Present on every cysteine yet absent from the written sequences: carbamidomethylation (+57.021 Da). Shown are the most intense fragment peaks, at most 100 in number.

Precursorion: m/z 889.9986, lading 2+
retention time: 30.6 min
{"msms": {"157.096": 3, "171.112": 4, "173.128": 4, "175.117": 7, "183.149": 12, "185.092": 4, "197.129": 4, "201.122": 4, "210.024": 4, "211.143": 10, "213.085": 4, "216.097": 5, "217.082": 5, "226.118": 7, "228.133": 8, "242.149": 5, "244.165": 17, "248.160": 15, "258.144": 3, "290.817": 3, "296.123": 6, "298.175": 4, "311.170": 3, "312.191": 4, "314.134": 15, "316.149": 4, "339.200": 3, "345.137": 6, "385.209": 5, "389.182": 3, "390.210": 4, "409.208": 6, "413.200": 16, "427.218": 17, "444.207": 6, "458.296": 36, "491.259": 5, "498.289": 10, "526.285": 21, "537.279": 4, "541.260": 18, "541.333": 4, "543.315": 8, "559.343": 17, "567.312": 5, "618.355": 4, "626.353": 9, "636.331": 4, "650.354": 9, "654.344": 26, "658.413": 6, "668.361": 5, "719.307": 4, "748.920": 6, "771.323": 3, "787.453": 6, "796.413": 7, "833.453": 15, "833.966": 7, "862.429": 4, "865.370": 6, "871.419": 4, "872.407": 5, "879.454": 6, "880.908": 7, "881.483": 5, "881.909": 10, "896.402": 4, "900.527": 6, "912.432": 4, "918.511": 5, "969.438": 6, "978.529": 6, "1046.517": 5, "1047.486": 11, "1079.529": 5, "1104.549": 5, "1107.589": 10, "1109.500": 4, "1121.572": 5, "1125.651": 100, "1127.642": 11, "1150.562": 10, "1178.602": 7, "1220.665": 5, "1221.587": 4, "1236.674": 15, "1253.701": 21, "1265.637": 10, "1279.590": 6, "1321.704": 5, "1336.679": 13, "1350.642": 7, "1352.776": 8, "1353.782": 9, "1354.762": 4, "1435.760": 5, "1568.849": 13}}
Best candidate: LPSEVQPQLEVTPITK
P(correct): 99%
Modified residues: none; Elemental formula: C80H135N19O26; Calculated mass: 1777.9826 Da; Precursor mass error: +0.0 ppm; Explained intensity: 64%; Order taken from the database: P7-Q8, P13-I14, T15-K16
Ions assigned:
248.160: y(2)
458.296: y(4)
559.343: y(5)
658.413: y(6)
787.453: y(7)
1125.651: y(10)
1253.701: y(11)
1352.776: y(12)
1568.849: y(14)
833.453: y(15)++
211.143: b(2)
298.175: b(3)
427.218: b(4)
526.285: b(5)
654.344: b(6)
879.454: b(8)
1121.572: b(10)
1321.704: b(12)
541.333: y(5)-H2O
1236.674: y(11)-NH3
618.355: y(11)-H2O++
409.208: b(4)-H2O
636.331: b(6)-H2O
862.429: b(8)-NH3
1104.549: b(10)-NH3
183.149: a(2)
498.289: a(5)
626.353: a(6)
881.483: precursor-NH3++
157.096: internal PS-CO
173.128: internal VT-CO
185.092: internal PS
201.122: internal VT
217.082: internal SE
226.118: internal QP
228.133: internal VQ
242.149: internal QL
296.123: internal PSE-H2O
312.191: internal TPI
314.134: internal PSE
316.149: internal SEV
339.200: internal PQL
413.200: internal PSEV
444.207: internal SEVQ
541.260: internal PSEVQ
567.312: internal PQLEV
668.361: internal PQLEVT
1353.782: y(12) 13C

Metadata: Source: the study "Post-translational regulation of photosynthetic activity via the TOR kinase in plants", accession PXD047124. Material from Nicotiana benthamiana was analysed. Recorded for this sample: material: leaf; treatment: biotin labelling; extract: streptavidin enrichment of biotinylated proteins. The proteins had been digested by trypsin. The instrument was Q Exactive, and the fragmentation method was HCD.